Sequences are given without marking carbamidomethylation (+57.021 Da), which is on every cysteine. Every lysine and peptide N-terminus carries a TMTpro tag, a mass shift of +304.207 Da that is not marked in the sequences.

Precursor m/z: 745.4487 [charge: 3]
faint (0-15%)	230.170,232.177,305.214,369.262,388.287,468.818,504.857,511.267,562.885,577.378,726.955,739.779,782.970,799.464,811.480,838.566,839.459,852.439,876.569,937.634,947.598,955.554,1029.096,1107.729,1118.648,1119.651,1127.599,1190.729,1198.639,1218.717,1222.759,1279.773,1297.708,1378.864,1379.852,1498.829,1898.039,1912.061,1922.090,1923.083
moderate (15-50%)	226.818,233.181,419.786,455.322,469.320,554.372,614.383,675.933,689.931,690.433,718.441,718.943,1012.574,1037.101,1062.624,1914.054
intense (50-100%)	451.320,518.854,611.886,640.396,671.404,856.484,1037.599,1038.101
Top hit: KTVVADGVGQGYK (confidence 0.99)
Mods: only the fixed ones; Matched intensity: 60%; Bond coverage: 12 of 12; Observed mass: 2233.324 Da
Assignments: y3 671.404; b6^2 611.886; b7^2 640.396; y1 451.320; y5 856.484; b4^2 518.854; b3^2 469.320; y7 1012.574; b8^2 isotope 690.433; b8^2 689.931; b2^2 419.786; b5^2 554.372; y2 614.383; b9^2 isotope 718.943; b9^2 718.441; y8 1127.599; b6 1222.759; y9 1198.639; parent-NH3^3 739.779; y4 799.464; b1^2 369.262; tag ion 305.214; b3 937.634; y10 1297.708; y6 955.554; y5-NH3 839.459; b5 1107.729; b2 838.566; b8 1378.864

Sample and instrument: Digestion: trypsin. The data come from Orbitrap Fusion Lumos.